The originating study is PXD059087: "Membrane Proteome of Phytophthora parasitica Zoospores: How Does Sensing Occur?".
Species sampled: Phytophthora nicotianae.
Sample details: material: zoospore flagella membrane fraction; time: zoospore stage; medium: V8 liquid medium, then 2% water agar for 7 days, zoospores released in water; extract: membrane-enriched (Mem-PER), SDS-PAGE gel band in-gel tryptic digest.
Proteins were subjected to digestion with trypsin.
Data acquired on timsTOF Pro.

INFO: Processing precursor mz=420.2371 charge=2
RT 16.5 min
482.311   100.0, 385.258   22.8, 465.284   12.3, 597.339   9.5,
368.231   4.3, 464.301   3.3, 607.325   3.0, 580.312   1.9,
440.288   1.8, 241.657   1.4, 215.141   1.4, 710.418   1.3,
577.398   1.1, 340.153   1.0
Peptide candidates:
1. ELDPPIR (0.99)
PTMs: none
Precursor error: +5.7 ppm
Order taken from the database: P5-R7
Identified fragments:
482.311   100.0 [y4], 385.258   22.8 [y3], 465.284   12.3 [y4-NH3], 597.339   9.5 [y5],
368.231   4.3 [y3-NH3], 464.301   3.3 [y4-H2O], 607.325   3.0 [?], 580.312   1.9 [y5-NH3],
440.288   1.8 [?], 241.657   1.4 [y4++], 215.141   1.4 [a2], 710.418   1.3 [y6],
577.398   1.1 [?], 340.153   1.0 [b3-H2O]